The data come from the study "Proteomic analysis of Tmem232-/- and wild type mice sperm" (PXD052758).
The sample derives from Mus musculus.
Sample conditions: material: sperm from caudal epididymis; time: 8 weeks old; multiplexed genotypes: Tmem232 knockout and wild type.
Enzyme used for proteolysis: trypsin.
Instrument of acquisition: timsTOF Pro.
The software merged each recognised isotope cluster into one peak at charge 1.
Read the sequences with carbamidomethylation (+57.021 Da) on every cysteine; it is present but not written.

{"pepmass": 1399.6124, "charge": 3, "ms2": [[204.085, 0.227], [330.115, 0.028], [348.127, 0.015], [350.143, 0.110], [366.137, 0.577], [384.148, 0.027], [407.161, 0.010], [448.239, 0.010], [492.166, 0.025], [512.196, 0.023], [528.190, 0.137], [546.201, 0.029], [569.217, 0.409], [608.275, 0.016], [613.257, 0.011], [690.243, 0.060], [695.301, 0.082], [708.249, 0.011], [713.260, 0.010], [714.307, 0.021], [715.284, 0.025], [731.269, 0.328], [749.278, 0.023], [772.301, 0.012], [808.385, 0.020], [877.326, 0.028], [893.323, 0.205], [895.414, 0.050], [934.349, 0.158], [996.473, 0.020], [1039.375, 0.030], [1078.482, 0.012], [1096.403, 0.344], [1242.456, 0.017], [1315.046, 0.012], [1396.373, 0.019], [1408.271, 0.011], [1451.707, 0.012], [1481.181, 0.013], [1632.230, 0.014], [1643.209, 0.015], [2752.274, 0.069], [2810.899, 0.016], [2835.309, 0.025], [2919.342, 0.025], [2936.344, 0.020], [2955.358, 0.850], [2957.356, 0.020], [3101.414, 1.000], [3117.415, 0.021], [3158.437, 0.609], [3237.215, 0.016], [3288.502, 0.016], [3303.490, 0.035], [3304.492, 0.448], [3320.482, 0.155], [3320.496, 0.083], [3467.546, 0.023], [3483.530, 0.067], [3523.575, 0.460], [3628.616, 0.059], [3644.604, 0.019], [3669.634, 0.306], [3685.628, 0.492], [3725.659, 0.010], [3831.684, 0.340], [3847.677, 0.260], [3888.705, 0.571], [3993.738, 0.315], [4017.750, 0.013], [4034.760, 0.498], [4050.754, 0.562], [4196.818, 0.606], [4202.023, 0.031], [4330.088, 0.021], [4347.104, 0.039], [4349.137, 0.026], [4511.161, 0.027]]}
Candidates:
* GFSASYTSIYIHDVN[Glycan:HexNAc4Hex3Fuc1]TTSLSCVSDK	90%
Precursor error: +2.8 ppm
Cleavages seen: 8 of 24
Source protein: CUB and zona pellucida-like domain-containing protein 1 (Cuzd1, P70412)
Position in protein: 257-281
Neutral mass: 4195.815 Da
Stretches of unproven order: G1-Y6, S8-T16, V22-K25
Annotation: 3101.414 [Y1+Fuc], 2955.358 [Y1], 3158.437 [Y2], 4196.818 [p], 366.137 [HexHexNAc oxonium], 3304.492 [Y2+Fuc], 204.085 [HexNAc oxonium], 3320.482 [Y3], 528.190 [Hex2HexNAc oxonium], 695.301 [y6], 2752.274 [Y0], 895.414 [y8], 512.196 [HexHexNAcFuc oxonium], 714.307 [b7], 996.473 [y9], 808.385 [y7], 3644.604 [Y5], 608.275 [y5], 613.257 [b6], 448.239 [y4]